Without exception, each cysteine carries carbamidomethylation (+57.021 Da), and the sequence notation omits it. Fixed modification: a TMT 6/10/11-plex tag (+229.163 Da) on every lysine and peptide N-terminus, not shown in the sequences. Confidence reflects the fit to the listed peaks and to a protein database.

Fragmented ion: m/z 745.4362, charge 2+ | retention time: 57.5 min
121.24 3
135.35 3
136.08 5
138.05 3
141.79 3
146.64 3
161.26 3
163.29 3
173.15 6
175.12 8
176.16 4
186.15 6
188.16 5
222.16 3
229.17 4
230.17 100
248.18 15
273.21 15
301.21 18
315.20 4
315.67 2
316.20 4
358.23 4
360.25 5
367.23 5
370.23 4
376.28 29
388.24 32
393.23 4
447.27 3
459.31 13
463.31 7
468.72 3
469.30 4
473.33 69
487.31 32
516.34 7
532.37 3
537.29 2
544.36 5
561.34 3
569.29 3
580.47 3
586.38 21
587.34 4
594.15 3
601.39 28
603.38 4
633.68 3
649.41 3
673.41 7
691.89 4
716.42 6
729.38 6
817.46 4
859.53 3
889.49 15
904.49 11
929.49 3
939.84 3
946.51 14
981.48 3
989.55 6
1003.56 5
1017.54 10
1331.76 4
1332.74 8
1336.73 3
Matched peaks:
m/z 230.17: cleaved tag
m/z 273.21: a(1)
m/z 301.21: b(1)
m/z 360.25: a(2)
m/z 370.23: b(2)-H2O
m/z 376.28: y(1)
m/z 388.24: b(2)
m/z 459.31: a(3)
m/z 469.30: b(3)-H2O
m/z 473.33: y(2)
m/z 487.31: b(3)
m/z 544.36: y(3)
m/z 586.38: b(4)
m/z 601.39: y(4)
m/z 673.41: b(5)
m/z 716.42: y(5)
m/z 817.46: y(6)
m/z 889.49: b(7)
m/z 904.49: y(7)
m/z 946.51: b(8)
m/z 989.55: a(9)
m/z 1003.56: y(8)
m/z 1017.54: b(9)
Ranking:
* ASVVSTDGAPK | 99%
PTMs: only the fixed ones
Theoretical neutral mass: 1488.8554 Da
Precursor mass error: +1.7 ppm
Cleavages seen: 10 of 10
Source protein: Signal-induced proliferation-associated 1-like protein 1 (Sipa1l1, Q8C0T5)
Location: 18-28
Species: Mus musculus
Stretches of unproven order: none

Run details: Biological source: Mus musculus. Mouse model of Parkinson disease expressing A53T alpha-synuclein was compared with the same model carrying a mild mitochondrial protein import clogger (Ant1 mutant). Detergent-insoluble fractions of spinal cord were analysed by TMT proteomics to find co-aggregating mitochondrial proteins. Sample details: material: spinal cord, Triton X-100 insoluble fraction; extract: 0.5% Triton X-100 insoluble fraction. Protease: trypsin. The spectra were recorded on Orbitrap Fusion Lumos.